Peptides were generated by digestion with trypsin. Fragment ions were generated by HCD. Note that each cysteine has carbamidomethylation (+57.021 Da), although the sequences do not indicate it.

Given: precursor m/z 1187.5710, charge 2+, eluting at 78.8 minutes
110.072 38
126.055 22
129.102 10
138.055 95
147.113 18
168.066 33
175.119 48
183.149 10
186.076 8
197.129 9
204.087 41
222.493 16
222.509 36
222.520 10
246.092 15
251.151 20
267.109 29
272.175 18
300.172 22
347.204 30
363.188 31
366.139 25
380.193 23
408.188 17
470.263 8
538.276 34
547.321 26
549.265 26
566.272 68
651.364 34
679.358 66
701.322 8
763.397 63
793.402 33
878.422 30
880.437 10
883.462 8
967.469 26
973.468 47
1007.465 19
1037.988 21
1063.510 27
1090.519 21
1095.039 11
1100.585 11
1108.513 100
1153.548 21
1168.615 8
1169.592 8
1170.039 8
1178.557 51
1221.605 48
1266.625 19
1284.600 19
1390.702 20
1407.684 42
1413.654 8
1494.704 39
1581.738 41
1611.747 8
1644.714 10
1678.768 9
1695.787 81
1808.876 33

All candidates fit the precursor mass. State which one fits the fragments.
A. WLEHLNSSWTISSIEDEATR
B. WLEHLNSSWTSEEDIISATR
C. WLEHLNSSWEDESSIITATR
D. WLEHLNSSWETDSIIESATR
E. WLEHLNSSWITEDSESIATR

E, WLEHLNSSWITEDSESIATR.

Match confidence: very high
Fragment matches: 110.072: imm(H), 175.119: y1, 251.151: internal-HL, 267.109: internal-EH, 272.175: a2, 300.172: b2, 347.204: y3, 380.193: internal-LEH, 538.276: a4, 547.321: y5, 566.272: b4, 651.364: a5, 679.358: b5, 763.397: y7, 793.402: b6, 878.422: y8, 880.437: b7, 967.469: b8, 973.468: y17++, 1007.465: y9, 1037.988: y18++, 1108.513: y10, 1153.548: b9, 1178.557: parent-H2O++, 1221.605: y11, 1266.625: b10, 1407.684: y12, 1494.704: y13, 1581.738: y14, 1611.747: b13, 1678.768: y15-NH3, 1695.787: y15, 1808.876: y16